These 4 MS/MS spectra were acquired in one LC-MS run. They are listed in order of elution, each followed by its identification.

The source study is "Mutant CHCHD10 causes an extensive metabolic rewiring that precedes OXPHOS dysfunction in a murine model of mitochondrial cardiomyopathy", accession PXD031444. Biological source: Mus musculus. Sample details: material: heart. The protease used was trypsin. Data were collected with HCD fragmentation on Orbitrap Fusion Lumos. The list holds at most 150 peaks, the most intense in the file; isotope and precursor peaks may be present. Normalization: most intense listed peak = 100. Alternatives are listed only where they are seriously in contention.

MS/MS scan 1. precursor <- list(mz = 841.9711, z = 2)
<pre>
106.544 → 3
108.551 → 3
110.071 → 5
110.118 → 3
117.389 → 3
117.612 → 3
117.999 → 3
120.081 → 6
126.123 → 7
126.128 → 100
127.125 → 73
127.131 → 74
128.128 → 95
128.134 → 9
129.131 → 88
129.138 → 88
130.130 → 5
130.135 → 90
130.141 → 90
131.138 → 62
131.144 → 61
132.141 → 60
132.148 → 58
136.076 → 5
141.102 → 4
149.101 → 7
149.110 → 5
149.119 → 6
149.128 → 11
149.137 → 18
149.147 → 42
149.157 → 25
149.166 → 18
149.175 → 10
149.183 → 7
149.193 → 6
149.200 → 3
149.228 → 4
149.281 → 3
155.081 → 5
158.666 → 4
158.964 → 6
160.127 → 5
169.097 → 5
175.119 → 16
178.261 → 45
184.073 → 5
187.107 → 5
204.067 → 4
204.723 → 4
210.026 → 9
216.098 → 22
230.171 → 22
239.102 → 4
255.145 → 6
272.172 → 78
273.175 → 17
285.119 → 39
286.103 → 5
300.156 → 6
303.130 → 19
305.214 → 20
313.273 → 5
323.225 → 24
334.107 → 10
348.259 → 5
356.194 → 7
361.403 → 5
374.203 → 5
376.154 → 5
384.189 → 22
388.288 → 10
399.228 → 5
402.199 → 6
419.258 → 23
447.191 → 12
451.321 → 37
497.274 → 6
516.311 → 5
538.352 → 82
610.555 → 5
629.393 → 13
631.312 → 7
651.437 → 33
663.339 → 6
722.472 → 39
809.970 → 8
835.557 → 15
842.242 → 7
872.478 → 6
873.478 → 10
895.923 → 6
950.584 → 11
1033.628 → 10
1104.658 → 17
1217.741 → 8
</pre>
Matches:
* TNSVIAM[Oxidation]DLAISK[TMTpro] [confident]
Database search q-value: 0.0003
Protein's organism: Mus musculus
Peak annotations: reporter at 126.123, reporter at 126.128, reporter at 127.125, reporter at 127.131, reporter at 128.128, reporter at 128.134, reporter at 129.131, reporter at 129.138, reporter at 130.130, reporter at 130.135, reporter at 130.141, reporter at 131.138, reporter at 131.144, reporter at 132.141, reporter at 132.148, b2 at 216.098, b3-H2O at 285.119, b3-NH3 at 286.103, internal-DLA at 300.156, b3 at 303.130, tag ion at 305.214, internal-AM[Oxidation]D at 334.107, a4 at 374.203, internal-M[Oxidation]DL at 376.154, b4-H2O at 384.189, b4 at 402.199, internal-IAM[Oxidation]D at 447.191, y1 at 451.321, b5-H2O at 497.274, y2 at 538.352, y3 at 651.437, y4 at 722.472, p-CH4SO^2+ at 809.970, y5 at 835.557, y6 at 950.584, y7-CH4SO at 1033.628, y8-CH4SO at 1104.658, y9-CH4SO at 1217.741

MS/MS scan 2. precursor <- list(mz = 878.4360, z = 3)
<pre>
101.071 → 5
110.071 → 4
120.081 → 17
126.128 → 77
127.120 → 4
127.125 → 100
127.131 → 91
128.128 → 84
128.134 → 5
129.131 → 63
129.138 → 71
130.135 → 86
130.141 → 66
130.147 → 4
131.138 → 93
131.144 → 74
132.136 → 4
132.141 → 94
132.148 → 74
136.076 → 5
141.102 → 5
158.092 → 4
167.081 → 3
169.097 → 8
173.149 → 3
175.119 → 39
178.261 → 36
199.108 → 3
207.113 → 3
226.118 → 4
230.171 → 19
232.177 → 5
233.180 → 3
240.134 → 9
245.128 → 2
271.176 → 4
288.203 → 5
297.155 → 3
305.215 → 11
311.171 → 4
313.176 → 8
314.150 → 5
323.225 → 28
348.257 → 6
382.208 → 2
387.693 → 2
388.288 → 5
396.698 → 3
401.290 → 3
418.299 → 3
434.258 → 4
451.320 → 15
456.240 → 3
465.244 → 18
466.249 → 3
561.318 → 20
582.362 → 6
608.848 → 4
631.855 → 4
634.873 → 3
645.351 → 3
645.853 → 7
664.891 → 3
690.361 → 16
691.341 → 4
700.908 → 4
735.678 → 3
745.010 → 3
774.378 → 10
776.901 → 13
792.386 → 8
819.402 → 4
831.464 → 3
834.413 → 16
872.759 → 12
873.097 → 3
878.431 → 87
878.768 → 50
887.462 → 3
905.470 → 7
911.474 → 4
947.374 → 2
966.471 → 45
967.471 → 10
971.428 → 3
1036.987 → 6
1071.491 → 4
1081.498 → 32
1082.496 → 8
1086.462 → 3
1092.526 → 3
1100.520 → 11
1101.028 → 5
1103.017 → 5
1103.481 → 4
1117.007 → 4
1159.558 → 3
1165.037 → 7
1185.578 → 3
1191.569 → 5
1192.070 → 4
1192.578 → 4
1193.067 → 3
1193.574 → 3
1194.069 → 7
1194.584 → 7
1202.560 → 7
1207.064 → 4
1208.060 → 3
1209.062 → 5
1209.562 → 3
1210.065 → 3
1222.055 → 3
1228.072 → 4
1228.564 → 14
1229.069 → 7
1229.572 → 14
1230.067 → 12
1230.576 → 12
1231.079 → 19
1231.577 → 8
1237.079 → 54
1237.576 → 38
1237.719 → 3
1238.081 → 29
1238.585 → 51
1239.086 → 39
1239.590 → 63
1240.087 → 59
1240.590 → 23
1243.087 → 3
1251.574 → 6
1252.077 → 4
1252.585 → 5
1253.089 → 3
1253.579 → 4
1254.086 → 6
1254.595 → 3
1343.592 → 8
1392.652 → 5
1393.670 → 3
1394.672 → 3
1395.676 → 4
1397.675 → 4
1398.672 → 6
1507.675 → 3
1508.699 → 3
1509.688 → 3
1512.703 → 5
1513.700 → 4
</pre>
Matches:
* [TMTpro]-EC[Carbamidomethyl]K[TMTpro]IEFDDFEEC[Carbamidomethyl]LLR with a sodium ion in place of a proton (+21.982 Da) (unlocalised) [probable]
Protein's organism: Mus musculus
Peak annotations: imm F at 120.081, reporter at 126.128, reporter at 127.120, reporter at 127.125, reporter at 127.131, reporter at 128.128, reporter at 128.134, reporter at 129.131, reporter at 129.138, reporter at 130.135, reporter at 130.141, reporter at 130.147, reporter at 131.138, reporter at 131.144, reporter at 132.136, reporter at 132.141, reporter at 132.148, y1-NH3 at 158.092, y1 at 175.119, y2-NH3 at 271.176, y2 at 288.203, tag ion at 305.215, y3 at 401.290, b1 at 434.258, y4 at 561.318, b5^2+ at 645.853, y5 at 690.361, b7^2+ at 776.901, y6 at 819.402, b8^2+ at 834.413, p-NH3^3+ at 872.759, p-NH3^3+ 13C at 873.097, p^3+ at 878.431, p^3+ 13C at 878.768, y7 at 966.471, y7 13C at 967.471, b11^2+ at 1036.987, y8 at 1081.498, y8 13C at 1082.496, y14^2+ at 1100.520, y14^2+ 13C at 1101.028, b12^2+ at 1117.007, b13-NH3^2+ at 1165.037, y10 at 1343.592

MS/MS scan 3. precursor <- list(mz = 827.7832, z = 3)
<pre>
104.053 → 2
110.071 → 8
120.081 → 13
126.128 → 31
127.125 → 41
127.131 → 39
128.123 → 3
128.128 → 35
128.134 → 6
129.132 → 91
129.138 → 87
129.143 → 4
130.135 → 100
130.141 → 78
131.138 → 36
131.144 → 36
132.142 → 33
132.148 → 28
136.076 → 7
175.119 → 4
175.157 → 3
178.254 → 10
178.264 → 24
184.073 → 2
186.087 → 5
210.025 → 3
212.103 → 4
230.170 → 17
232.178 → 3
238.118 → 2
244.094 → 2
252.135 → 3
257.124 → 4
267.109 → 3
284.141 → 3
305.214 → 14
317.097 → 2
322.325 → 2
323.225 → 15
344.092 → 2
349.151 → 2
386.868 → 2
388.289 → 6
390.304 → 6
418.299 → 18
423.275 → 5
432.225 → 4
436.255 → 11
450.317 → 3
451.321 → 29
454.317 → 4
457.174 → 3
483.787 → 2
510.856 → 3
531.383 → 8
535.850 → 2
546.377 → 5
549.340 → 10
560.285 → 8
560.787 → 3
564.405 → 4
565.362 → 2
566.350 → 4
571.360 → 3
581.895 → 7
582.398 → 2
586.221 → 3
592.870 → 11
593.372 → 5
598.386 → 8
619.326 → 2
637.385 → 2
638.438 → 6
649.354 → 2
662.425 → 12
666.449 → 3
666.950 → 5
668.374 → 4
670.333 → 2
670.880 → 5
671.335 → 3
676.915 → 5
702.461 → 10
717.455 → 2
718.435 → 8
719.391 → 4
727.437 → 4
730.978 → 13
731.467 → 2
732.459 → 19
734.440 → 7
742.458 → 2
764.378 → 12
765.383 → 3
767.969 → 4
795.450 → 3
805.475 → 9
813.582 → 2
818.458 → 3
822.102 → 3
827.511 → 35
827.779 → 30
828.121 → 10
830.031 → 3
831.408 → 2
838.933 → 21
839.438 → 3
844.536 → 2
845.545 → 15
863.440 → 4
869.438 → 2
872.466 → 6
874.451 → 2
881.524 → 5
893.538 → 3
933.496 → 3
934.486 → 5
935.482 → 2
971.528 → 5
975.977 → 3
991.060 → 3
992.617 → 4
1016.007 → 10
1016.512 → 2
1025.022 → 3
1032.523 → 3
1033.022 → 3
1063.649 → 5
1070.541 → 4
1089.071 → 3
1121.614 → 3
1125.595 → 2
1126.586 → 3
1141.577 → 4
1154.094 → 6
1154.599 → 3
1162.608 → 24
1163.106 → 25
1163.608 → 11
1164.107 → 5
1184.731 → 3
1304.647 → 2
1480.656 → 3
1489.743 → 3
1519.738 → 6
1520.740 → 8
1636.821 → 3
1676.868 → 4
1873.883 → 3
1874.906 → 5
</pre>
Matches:
* [TMTpro]-LLSNLFANYAGADAPADK[TMTpro] with a sodium ion in place of a proton (+21.982 Da); the site is not settled [probable]
Protein's organism: Mus musculus
Peak annotations: imm F at 120.081, reporter at 126.128, reporter at 127.125, reporter at 127.131, reporter at 128.123, reporter at 128.128, reporter at 128.134, reporter at 129.132, reporter at 129.138, reporter at 129.143, reporter at 130.135, reporter at 130.141, reporter at 131.138, reporter at 131.144, reporter at 132.142, reporter at 132.148, imm Y at 136.076, tag ion at 305.214, internal-ANY at 349.151, a1 at 390.304, b1 at 418.299, y1 at 451.321, b2 at 531.383, y2 at 566.350, y3 at 637.385, b4 at 732.459, y4 at 734.440, y5 at 805.475, p-NH3^3+ at 822.102, p^3+ at 827.779, b5 at 845.545, y16^2+ at 975.977, b6 at 992.617, y17^2+ at 1032.523, y17^2+ 13C at 1033.022, b7 at 1063.649, y8 at 1070.541, y9 at 1141.577, y10 at 1304.647, b13 at 1676.868

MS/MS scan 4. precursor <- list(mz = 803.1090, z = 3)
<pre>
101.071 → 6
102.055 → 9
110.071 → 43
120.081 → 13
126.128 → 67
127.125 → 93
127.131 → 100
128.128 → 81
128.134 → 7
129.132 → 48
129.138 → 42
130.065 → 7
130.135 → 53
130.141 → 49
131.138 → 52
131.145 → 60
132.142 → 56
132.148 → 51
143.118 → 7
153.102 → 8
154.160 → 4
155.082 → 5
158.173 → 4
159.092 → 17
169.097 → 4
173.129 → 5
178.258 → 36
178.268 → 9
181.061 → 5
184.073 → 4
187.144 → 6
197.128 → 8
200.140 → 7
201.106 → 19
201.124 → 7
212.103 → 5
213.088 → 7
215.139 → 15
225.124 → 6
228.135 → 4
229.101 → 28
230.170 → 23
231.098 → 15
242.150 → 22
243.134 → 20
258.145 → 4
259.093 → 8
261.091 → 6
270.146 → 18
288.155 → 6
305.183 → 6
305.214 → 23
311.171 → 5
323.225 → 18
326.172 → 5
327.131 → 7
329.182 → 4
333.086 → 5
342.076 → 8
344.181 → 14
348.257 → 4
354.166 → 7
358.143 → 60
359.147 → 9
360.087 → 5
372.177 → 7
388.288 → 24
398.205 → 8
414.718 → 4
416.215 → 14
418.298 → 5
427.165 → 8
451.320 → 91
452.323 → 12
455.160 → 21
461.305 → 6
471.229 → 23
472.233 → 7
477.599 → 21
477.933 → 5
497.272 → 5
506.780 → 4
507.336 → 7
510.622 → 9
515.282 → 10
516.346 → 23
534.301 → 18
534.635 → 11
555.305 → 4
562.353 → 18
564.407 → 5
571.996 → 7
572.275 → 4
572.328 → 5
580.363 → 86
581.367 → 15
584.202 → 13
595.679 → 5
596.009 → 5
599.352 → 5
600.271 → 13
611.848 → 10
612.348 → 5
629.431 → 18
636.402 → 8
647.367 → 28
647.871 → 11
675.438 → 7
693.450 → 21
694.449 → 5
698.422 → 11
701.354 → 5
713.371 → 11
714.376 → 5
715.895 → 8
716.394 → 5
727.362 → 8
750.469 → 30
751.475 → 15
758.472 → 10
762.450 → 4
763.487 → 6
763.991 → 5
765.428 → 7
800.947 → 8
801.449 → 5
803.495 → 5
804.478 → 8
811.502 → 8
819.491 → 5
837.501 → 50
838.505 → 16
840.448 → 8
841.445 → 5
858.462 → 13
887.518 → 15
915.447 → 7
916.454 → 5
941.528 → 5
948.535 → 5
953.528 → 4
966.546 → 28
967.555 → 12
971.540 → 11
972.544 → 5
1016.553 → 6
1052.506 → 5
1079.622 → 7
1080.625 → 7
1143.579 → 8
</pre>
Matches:
* SSLQVTELLPMEIESGLEK[TMTpro] [confident]
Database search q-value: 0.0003
Protein's organism: Mus musculus
Peak annotations: imm Q at 101.071, imm E at 102.055, reporter at 126.128, reporter at 127.125, reporter at 127.131, reporter at 128.128, reporter at 128.134, reporter at 129.132, reporter at 129.138, reporter at 130.135, reporter at 130.141, reporter at 131.138, reporter at 131.145, reporter at 132.142, reporter at 132.148, internal-SGL at 258.145, b3-H2O at 270.146, b3 at 288.155, tag ion at 305.214, internal-SLQ-H2O at 311.171, internal-TEL-H2O at 326.172, internal-SLQ at 329.182, internal-TEL at 344.181, internal-EIE-H2O at 354.166, internal-PME at 358.143, internal-PME 13C at 359.147, internal-EIE at 372.177, b4-H2O at 398.205, b4 at 416.215, y1 at 451.320, y1 13C at 452.323, internal-LPME at 471.229, internal-LPME 13C at 472.233, b5-H2O at 497.272, b5 at 515.282, y2-H2O at 562.353, y2 at 580.363, y2 13C at 581.367, internal-PMEIE at 600.271, y3-H2O at 675.438, y3 at 693.450, y3 13C at 694.449, b7-H2O at 727.362, y4 at 750.469, y4 13C at 751.475, y5-H2O at 819.491, y5 at 837.501, y5 13C at 838.505, b8-H2O at 840.448, b8-H2O 13C at 841.445, b8 at 858.462, y6-H2O at 948.535, b9-H2O at 953.528, y6 at 966.546, y6 13C at 967.555, b9 at 971.540, b9 13C at 972.544, y7 at 1079.622, y7 13C at 1080.625